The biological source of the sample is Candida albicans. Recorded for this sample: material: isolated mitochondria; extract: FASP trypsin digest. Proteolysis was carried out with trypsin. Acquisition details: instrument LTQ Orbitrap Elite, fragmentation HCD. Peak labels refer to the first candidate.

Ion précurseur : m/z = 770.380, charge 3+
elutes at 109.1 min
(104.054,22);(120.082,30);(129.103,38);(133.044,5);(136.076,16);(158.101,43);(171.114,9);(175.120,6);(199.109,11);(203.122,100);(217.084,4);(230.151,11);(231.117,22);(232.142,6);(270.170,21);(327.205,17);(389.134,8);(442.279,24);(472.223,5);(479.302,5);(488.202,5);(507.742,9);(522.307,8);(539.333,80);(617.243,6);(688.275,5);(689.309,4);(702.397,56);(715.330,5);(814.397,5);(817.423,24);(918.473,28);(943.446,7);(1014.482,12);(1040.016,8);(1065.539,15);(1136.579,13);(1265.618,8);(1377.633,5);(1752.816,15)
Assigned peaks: 104.054 -> imm. M, 120.082 -> imm. F, 133.044 -> imm. C(cam), 136.076 -> imm. Y, 171.114 -> LG internal, 175.120 -> y1, 199.109 -> PT internal, 203.122 -> a2, 217.084 -> TD internal, 230.151 -> TK internal, 231.117 -> b2, 232.142 -> y2, 270.170 -> y5²⁺, 327.205 -> PTK internal, 389.134 -> PMC[+57.0215] internal, 442.279 -> y4, 488.202 -> PMC[+57.0215]V internal, 522.307 -> y5-NH3, 539.333 -> y5, 617.243 -> PMC[+57.0215]VE internal, 702.397 -> y6, 715.330 -> PTKPMC[+57.0215] internal, 817.423 -> y7, 918.473 -> y8, 1040.016 -> y18²⁺, 1065.539 -> y9, 1136.579 -> y10, 1265.618 -> y11, 1752.816 -> y15
Peptide candidates: {"MVPTKPMC[+57.0215]VEAFTDYPPLGR": 0.99}
Chemical formula: C103H161N25O29S3
Theoretical neutral mass: 2308.1054 Da
Matched intensity: 81%
Bond coverage: 12 of 19
Protein match: Elongation factor 1-alpha 1 (TEF1, P0CY35)
Measured neutral mass: 2308.118 Da
Stretches of unproven order: M1-V2, P3-K5, P6-V9, P17-L18